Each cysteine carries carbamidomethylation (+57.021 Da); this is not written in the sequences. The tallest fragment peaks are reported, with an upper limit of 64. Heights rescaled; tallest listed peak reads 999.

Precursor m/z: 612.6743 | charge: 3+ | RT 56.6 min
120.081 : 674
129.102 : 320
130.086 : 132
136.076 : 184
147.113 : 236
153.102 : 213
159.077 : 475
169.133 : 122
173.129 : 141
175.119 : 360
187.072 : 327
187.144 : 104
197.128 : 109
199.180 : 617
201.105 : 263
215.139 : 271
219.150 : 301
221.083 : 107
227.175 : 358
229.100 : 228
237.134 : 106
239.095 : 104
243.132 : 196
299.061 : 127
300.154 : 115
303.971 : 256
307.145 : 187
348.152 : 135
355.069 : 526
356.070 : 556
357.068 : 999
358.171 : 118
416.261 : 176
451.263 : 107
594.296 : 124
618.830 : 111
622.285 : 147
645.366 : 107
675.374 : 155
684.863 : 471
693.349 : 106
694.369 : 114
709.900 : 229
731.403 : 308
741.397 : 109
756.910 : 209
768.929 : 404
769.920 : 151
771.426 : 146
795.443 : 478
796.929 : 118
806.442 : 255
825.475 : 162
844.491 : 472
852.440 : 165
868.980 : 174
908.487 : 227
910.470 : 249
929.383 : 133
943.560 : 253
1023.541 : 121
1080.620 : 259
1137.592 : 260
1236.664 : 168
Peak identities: 159.077 [a_2], 175.119 [y_1], 187.072 [b_2], 300.154 [b_3], 358.171 [TQQ internal], 416.261 [y_3], 645.366 [y_11-H2O++], 709.900 [y_12-NH3++], 731.403 [y_6], 768.929 [y_13++], 825.475 [y_14++], 844.491 [y_7], 943.560 [y_8], 1080.620 [y_9]
Top candidate: DALTQQVHVLSLDQIR (confidence 0.99)
Elemental formula: C79H134N24O26
Precursor error: +6.0 ppm
Explained intensity: 24%
Backbone bonds with an ion: 8 of 15
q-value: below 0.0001
Protein match: Protein sprouty homolog 2 (SPRY2, O43597)
Protein positions: 32-47
Organism: Homo sapiens
Measured neutral mass: 1835.001 Da
Order not fixed by the main ion series: D1-A2, T4-V7, S11-D13, Q14-I15

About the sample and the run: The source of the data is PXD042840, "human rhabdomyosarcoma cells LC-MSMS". In terms of species, the sample is from Homo sapiens. Sample conditions: run type: blank. Cleaved with trypsin. Acquired on Q Exactive HF with HCD.